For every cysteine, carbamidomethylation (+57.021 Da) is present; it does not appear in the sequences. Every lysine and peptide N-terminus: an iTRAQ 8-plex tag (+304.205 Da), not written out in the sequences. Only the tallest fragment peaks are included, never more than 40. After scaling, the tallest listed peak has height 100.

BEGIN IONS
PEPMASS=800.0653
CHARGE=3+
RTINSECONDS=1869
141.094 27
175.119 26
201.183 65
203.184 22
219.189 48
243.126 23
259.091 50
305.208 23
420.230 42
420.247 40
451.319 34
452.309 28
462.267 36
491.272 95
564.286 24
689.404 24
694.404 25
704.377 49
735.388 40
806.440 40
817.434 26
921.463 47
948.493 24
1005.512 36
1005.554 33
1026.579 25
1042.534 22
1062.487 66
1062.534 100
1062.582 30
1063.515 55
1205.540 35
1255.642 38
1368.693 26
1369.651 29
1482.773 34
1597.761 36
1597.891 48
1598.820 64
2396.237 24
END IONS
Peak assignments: y1 +R at 175.119; y4 +SSL at 462.267; y6 +NQ at 704.377; y8 +MI at 948.493; y9 +G at 1005.512; y10 +G at 1062.534; b1 +D at 420.247; b2 +A at 491.272; b4 +PF at 735.388; b5 +A at 806.440; b6 +D at 921.463
Interpretation: DAPFADQSSIGGMINQSSLR
Confidence: confident, 99%
Modified residues: only the fixed ones
Calculated mass: 2397.1901 Da
Intensity explained: 34%
Cleavages seen: 11 of 19
Neutral mass: 2397.174 Da
Residues whose order the peaks leave open: P3-F4, Q7-I10, M13-I14, N15-Q16, S17-L19

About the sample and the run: Sample species: Arachis hypogaea. Sample details: run type: fraction series; material: shell; extract: high-pH reversed-phase peptide fraction; itraq channels: mixed treatment conditions. Digestion protease: trypsin. Instrument: TripleTOF 5600.